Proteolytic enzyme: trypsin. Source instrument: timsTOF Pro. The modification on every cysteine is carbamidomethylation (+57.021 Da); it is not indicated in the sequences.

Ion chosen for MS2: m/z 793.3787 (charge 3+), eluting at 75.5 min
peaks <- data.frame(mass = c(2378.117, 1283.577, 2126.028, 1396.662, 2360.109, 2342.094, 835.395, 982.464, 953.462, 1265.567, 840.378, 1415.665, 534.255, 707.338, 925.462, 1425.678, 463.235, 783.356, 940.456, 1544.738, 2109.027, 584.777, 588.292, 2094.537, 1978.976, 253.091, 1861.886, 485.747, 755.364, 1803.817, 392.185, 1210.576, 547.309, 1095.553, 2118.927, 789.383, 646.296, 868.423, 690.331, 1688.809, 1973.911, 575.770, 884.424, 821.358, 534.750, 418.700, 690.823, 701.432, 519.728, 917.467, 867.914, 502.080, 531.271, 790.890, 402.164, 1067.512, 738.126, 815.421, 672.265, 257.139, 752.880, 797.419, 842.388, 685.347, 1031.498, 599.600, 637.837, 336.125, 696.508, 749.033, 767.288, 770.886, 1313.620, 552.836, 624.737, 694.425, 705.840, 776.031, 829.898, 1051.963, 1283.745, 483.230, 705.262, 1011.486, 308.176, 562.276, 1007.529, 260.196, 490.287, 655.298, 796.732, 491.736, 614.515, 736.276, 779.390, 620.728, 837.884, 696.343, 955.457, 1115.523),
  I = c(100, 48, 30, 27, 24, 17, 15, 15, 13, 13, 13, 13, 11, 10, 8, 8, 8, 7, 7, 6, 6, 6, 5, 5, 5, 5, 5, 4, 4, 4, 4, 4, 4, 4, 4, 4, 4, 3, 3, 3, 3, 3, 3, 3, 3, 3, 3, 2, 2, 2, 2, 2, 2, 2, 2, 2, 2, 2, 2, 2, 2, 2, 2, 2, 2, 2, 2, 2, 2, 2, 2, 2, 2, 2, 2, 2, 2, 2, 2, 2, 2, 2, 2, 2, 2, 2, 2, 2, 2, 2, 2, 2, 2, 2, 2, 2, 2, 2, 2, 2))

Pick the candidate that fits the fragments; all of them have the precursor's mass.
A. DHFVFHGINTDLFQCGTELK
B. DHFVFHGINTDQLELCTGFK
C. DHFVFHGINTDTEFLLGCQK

A, that is, DHFVFHGINTDLFQCGTELK. The b and y ions that match come to 25 for A, 16 for B and 16 for C.

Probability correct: 99%
Peak assignments: 260.196 y2 +LK; 490.287 y4 +TE; 547.309 y5 +G; 707.338 y6 +C; 835.395 y7 +Q; 982.464 y8 +F; 491.736 y8^2; 1095.553 y9 +L; 1210.576 y10 +D; 1425.678 y12 +NT; 940.456 y16^2; 1978.976 y17 +V; 2126.028 y18 +F; 253.091 b2 +DH; 646.296 b5 +FVF; 783.356 b6 +H; 392.185 b6^2; 840.378 b7 +G; 953.462 b8 +I; 1067.512 b9 +N; 534.255 b9^2; 584.777 b10^2 +T; 1283.577 b11 +D; 1396.662 b12 +L; 2118.927 b18; 789.383 y14-H2O^2; 1861.886 y16-H2O; 575.770 b10-H2O^2; 1265.567 b11-H2O; 755.364 a6; 925.462 a8; 2378.117 parent; 531.271 int. HFVF